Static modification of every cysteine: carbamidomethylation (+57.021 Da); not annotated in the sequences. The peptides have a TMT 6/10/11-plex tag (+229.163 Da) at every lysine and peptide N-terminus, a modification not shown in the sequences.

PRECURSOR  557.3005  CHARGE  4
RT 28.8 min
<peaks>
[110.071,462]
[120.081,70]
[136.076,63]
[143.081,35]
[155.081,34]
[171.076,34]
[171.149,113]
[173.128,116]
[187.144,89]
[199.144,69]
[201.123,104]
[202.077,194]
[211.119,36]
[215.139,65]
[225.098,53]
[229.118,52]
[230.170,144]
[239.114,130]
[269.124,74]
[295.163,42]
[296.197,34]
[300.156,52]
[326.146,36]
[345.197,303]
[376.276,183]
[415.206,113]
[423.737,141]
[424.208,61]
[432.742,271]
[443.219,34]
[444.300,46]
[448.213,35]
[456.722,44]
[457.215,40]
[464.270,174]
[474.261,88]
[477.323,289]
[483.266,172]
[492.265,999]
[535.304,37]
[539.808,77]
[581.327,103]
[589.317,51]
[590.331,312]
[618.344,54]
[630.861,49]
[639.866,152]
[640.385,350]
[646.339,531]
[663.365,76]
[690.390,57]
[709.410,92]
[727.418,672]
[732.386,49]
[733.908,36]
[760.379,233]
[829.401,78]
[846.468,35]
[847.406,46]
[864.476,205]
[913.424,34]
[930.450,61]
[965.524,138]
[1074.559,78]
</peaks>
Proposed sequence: DFPGNSTVTLTHSYTK, probability 99%
Formula: C94[13C]8H158N22[15N]2O31 | Calculated mass: 2225.1734 Da | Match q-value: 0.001 | Order not shown by the fragments: none
Peak identities:
ion	m/z
y1	376.276
y2	477.323
y3	640.385
y4	727.418
y5	864.476
y5^2+	432.742
y6	965.524
y6^2+	483.266
y7^2+	539.808
y8^2+	590.331
y9^2+	639.866
y10^2+	690.390
y11^2+	733.908
b1	345.197
b2	492.265
b3	589.317
b4	646.339
b5	760.379
b6	847.406
y4-H2O	709.410
y5-H2O	846.468
y5-H2O^2+	423.737
y8-H2O^2+	581.327
y9-H2O^2+	630.861
b6-H2O	829.401
b7-H2O	930.450
a2	464.270
a4	618.344
a5	732.386
PG internal	155.081
TV-CO internal	173.128
TL-CO internal	187.144
TV internal	201.123
TH-CO internal	211.119
TL internal	215.139
HS internal	225.098
TH internal	239.114
PGN internal	269.124
THS internal	326.146
imm H	110.071
imm F	120.081
imm Y	136.076
intact tag	230.170

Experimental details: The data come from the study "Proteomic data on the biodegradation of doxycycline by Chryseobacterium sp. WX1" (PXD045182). The sample was sourced from Chryseobacterium sp. P567. Experimental condition: strain: WX1; material: cells; time: 24 h; medium: doxycycline degradation medium. For digestion, trypsin was used. Instrument: Orbitrap Exploris 480 (fragmentation by HCD).